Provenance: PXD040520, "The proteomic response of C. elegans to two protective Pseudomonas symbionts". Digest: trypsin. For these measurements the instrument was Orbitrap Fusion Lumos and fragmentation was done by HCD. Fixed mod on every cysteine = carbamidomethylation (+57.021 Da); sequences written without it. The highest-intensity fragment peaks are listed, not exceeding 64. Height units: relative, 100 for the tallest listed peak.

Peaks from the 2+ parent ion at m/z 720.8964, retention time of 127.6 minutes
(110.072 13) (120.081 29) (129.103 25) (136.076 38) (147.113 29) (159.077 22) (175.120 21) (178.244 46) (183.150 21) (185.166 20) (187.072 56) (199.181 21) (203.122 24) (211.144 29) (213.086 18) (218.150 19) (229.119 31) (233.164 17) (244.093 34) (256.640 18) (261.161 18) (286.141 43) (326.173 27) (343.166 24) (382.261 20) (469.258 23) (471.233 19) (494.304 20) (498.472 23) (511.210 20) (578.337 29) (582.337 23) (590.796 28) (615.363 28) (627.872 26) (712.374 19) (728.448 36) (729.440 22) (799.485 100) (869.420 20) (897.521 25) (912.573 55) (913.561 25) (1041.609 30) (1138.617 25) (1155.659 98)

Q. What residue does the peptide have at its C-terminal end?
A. K, that is, lysine.

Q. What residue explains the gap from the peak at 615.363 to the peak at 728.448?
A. The distance between the peaks is 113.085, which fits the residue mass of leucine or isoleucine (L/I), 113.084.

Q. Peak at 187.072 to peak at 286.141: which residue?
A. A residue mass of 99.068, that of valine (V), matches the observed gap of 99.069.

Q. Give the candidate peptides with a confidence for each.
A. DAVNELALHFLAK [0.99]

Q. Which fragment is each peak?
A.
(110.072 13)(imm H) (120.081 29)(imm F) (129.103 25)(y1-H2O) (136.076 38)(n/a) (147.113 29)(y1) (159.077 22)(a2) (175.120 21)(n/a) (178.244 46)(n/a) (183.150 21)(n/a) (185.166 20)(n/a) (187.072 56)(b2) (199.181 21)(n/a) (203.122 24)(n/a) (211.144 29)(n/a) (213.086 18)(n/a) (218.150 19)(y2) (229.119 31)(n/a) (233.164 17)(int FL-CO) (244.093 34)(int NE) (256.640 18)(n/a) (261.161 18)(int FL) (286.141 43)(b3) (326.173 27)(n/a) (343.166 24)(n/a) (382.261 20)(n/a) (469.258 23)(int ALHF) (471.233 19)(n/a) (494.304 20)(n/a) (498.472 23)(n/a) (511.210 20)(b5-H2O) (578.337 29)(y10(2+)) (582.337 23)(n/a) (590.796 28)(n/a) (615.363 28)(y5) (627.872 26)(y11(2+)) (712.374 19)(parent-NH3(2+)) (728.448 36)(y6) (729.440 22)(n/a) (799.485 100)(y7) (869.420 20)(n/a) (897.521 25)(n/a) (912.573 55)(y8) (913.561 25)(n/a) (1041.609 30)(y9) (1138.617 25)(y10-NH3) (1155.659 98)(y10)

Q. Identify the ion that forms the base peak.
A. Assignment for m/z 799.485: y7, i.e. the last 7 residues (ALHFLAK), charge 1+.

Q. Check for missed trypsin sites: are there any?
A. No.

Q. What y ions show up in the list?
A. y1, y2, y5, y6, y7, y8, y9, y10 and y11.

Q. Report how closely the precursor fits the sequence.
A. Using the theoretical m/z of 720.8959, one obtains an error of +0.7 ppm.